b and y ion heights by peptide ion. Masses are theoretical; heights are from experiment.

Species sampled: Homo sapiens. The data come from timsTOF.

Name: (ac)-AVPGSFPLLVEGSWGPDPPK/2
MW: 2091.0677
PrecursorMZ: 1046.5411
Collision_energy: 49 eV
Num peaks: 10
341.218 91 y3
454.230 72 b5
553.298 100 y5
601.298 81 b6
610.320 40 y6
796.399 61 y7
940.452 50 y9
1069.495 75 y10
1168.563 57 y11
1491.784 51 y14

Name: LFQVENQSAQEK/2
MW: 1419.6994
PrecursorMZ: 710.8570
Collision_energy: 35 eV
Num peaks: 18
261.160 24 b2
276.155 38 y2
389.218 100 b3
404.214 26 y3
475.251 13 y4
488.287 27 b4
562.283 25 y5
617.329 18 b5
690.342 15 y6
731.372 18 b6
804.385 70 y7
859.431 27 b7
933.427 19 y8
946.463 13 b8
1032.496 46 y9
1145.559 19 b10
1160.554 13 y10
1307.623 13 y11

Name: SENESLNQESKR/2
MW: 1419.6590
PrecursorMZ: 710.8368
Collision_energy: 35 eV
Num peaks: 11
331.125 57 b3
460.167 55 b4
547.199 40 b5
647.347 30 y5
761.390 32 y6
774.326 39 b7
874.474 41 y7
961.506 100 y8
1090.549 33 y9
1204.592 31 y10
1246.555 36 b11

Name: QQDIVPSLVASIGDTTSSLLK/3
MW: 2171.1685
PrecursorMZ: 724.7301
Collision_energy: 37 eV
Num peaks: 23
257.124 44 b2
372.151 27 b3
373.281 47 y3
432.737 44 y8++
460.313 38 y4
485.235 25 b4
517.790 41 y10++
547.345 19 y5
561.306 54 y11++
584.304 100 b5
646.359 35 y13++
648.393 18 y6
681.357 27 b6
749.440 63 y7
768.389 34 b7
864.467 30 y8
881.473 20 b8
921.489 89 y9
980.541 21 b9
1034.573 17 y10
1121.605 48 y11
1192.642 28 y12
1291.710 19 y13

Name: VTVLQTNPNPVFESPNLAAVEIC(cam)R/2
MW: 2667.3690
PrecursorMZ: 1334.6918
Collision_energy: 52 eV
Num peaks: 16
335.150 57 y2
448.234 100 y3
541.334 33 b5
577.276 66 y4
642.382 34 b6
676.345 54 y5
747.382 20 y6
756.425 37 b7
818.419 33 y7
967.521 53 b9
1142.599 51 y10
1163.642 22 b11
1229.631 18 y11
1310.710 50 b12
1439.753 38 b13
1505.742 46 y13